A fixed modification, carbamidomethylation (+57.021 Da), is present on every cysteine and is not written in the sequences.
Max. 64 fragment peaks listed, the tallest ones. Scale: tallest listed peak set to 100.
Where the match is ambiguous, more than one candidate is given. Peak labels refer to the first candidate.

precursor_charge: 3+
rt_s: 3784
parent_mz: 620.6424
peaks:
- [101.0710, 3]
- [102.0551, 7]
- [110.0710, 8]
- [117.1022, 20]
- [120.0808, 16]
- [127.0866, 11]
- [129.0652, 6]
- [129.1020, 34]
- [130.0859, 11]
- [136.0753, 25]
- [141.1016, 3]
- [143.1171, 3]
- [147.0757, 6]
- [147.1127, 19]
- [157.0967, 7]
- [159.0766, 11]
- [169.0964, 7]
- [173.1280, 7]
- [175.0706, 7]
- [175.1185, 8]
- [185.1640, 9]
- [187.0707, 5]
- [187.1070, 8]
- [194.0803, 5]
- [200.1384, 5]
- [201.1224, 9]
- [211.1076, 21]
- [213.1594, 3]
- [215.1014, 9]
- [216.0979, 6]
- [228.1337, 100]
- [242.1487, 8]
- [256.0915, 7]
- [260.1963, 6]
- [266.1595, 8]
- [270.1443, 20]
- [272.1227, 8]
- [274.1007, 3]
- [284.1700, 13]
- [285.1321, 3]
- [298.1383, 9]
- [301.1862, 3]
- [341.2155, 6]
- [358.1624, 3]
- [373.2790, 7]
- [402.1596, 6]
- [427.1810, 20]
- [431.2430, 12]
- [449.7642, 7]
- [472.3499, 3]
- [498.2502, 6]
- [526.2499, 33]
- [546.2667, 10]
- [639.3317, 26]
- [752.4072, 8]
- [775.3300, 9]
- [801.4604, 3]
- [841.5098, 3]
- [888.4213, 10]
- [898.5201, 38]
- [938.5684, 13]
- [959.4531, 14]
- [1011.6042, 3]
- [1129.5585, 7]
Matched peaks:
  147.1127 y1
  284.1700 y2
  431.2430 y3
  546.2667 y4
  775.3300 y6
  888.4213 y7
  959.4531 y8
  1129.5585 y10
  175.0706 b2
  129.1020 y1-H2O
  130.0859 y1-NH3
  266.1595 y2-H2O
  270.1443 b3-H2O
  147.0757 a2
  216.0979 internal-SAG
  242.1487 internal-AGI
  256.0915 internal-DAS-H2O
  274.1007 internal-DAS
  110.0710 immonium H
  120.0808 immonium F
Leading candidate: SSIVDASAGIALNDN[Deamidated]FHK (confidence 0.95)
Elemental formula: C80H126N22O29
Monoisotopic mass: 1858.9061 Da
Precursor mass error: -0.4 ppm
Intensity explained: 31%
Backbone bonds with an ion: 9 of 17
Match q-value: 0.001
Protein: Glyceraldehyde-3-phosphate dehydrogenase (GapC2, Q9M7R3)
Neutral mass: 1858.905 Da
Residues the ladder does not order: I3-A8, G9-I10, N13-D14

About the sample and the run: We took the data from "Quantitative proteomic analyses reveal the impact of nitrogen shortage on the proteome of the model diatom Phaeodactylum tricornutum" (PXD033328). The sample comes from Phaeodactylum tricornutum. 20 µg protein stacked in NuPAGE gel, in-gel trypsin digestion, tip-based strong cation exchange into 4 fractions, C18 desalting; nanoLC (Reprosil C18, 140 min gradient) on Q Exactive HF, data-dependent MS/MS. Experimental condition: strain: Pt1 CCMP2561; material: cells; time: 7 days. The protease here was trypsin. Spectra were recorded on Q Exactive HF using HCD fragmentation.